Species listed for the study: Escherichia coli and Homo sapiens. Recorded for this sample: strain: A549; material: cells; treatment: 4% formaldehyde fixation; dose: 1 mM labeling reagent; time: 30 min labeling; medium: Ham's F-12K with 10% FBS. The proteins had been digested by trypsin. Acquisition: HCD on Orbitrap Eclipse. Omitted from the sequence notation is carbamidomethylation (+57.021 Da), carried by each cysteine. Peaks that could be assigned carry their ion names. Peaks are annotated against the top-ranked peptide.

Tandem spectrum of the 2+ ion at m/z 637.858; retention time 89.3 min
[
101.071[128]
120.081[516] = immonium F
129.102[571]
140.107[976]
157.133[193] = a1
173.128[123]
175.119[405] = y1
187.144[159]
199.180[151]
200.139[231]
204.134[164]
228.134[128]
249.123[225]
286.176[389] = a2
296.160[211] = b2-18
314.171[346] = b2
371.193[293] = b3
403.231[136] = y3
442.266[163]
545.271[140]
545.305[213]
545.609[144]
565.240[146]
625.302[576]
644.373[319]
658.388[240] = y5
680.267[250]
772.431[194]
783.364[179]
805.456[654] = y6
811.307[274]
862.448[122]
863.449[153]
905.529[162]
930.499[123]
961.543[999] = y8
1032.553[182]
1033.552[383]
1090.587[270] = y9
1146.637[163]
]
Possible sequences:
#1 K[+56.0262]EGVFAK[+56.0262]EVR	0.80
#2 [+56.0262]-KEGVFAK[+56.0262]EVR	0.10
The peaks do not settle the modification site.
Source protein: Fatty acid synthase (FASN, P49327); Organism: Homo sapiens